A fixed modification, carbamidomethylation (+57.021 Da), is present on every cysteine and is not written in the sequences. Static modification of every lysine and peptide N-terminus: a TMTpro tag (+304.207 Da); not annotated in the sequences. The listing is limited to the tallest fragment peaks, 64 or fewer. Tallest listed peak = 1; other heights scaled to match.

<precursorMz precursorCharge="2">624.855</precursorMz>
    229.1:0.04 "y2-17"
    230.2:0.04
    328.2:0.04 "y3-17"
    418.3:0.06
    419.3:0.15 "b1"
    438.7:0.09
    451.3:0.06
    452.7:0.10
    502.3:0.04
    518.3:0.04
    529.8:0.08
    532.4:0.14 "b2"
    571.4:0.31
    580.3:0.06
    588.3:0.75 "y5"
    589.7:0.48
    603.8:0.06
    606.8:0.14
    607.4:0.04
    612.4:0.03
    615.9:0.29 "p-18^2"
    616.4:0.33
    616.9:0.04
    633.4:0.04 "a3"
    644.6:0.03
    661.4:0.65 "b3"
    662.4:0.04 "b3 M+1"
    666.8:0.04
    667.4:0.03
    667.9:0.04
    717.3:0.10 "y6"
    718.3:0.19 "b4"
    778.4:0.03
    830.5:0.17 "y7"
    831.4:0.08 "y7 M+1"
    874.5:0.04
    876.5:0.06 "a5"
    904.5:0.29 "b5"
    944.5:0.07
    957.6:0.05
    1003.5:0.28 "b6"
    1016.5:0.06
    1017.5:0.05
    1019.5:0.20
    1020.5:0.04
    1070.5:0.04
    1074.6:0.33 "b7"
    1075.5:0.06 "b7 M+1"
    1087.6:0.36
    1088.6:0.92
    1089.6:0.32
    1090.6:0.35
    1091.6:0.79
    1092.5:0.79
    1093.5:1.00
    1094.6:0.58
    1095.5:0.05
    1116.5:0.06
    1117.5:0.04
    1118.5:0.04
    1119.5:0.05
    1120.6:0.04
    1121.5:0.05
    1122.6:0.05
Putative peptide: NIEGWVAR (very strong, 99%)
Theoretical neutral mass: 1247.6947 Da
Cleavages seen: 7 of 7
Protein match: Bifunctional protein GlmU (glmU, A0ABY3WSI0)
Residues: 453-460
Species: Streptomyces formicae
Measured neutral mass: 1247.695 Da
Order not fixed by the main ion series: none

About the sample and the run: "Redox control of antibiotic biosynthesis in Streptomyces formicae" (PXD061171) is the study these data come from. The sample derives from Streptomyces formicae. Recorded for this sample: material: whole-cell biomass; medium: SFM agar; time: 5 days growth. Cleaved with trypsin. Instrument used: Orbitrap Eclipse. Fragmentation used: CID. Fragment tolerance: 0.5 m/z.